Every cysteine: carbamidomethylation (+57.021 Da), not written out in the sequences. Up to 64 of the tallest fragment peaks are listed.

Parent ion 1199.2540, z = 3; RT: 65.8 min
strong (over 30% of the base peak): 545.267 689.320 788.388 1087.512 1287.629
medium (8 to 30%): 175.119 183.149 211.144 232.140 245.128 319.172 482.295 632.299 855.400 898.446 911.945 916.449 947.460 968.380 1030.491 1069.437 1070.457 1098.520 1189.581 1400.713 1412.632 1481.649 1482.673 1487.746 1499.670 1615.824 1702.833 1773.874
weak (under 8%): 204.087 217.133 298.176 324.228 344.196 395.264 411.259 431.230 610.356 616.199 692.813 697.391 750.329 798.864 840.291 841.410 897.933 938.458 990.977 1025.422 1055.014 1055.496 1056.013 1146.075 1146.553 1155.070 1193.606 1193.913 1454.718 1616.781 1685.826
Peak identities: y1 = 175.119, int(PL-CO) = 183.149, int(PL) = 211.144, int(PF-CO) = 217.133, y2 = 232.140, int(PF) = 245.128, int(SPL) = 298.176, y3 = 319.172, int(PLL) = 324.228, int(PFV) = 344.196, int(PLLA) = 395.264, int(SPLL) = 411.259, int(PFVS) = 431.230, int(PLLAS) = 482.295, y5 = 545.267, int(PLLASQ) = 610.356, b5 = 616.199, y6 = 632.299, y7 = 689.320, b13++ = 750.329, y8 = 788.388, b14++ = 798.864, b7 = 840.291, b15++ = 855.400, y9-H2O = 898.446, b16++ = 911.945, y9 = 916.449, b17-H2O++ = 938.458, b17++ = 947.460, b8 = 968.380, b18++ = 990.977, y10 = 1030.491, b19++ = 1055.014, b9 = 1069.437, y11 = 1087.512, b20++ = 1098.520, b21-NH3++ = 1146.553, b21++ = 1155.070, b22-H2O++ = 1189.581, y13 = 1287.629, y14 = 1400.713, b12 = 1412.632, b13-H2O = 1481.649, y15 = 1487.746, b13 = 1499.670, y17 = 1702.833, y18 = 1773.874
Interpretation: [Gln->pyro-Glu]-QQCDTSHKTPFVSPLLASQSLSIGNQVGSPESGR - 99%
Mods: cyclisation to pyroglutamate on the N-terminus; Molecular formula: C152H243N45O54S; Mass error: +0.8 ppm; Explained intensity: 88%; Bonds covered: 24 of 33; Measured neutral mass: 3594.740 Da; Residues whose order the peaks leave open: Q1-T5, S6-H7, P10-V12, S22-I23, P30-E31

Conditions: Organism(s): Homo sapiens. The sample: material: ejaculated spermatozoa. Digest: trypsin. The peptide ions were fragmented by HCD.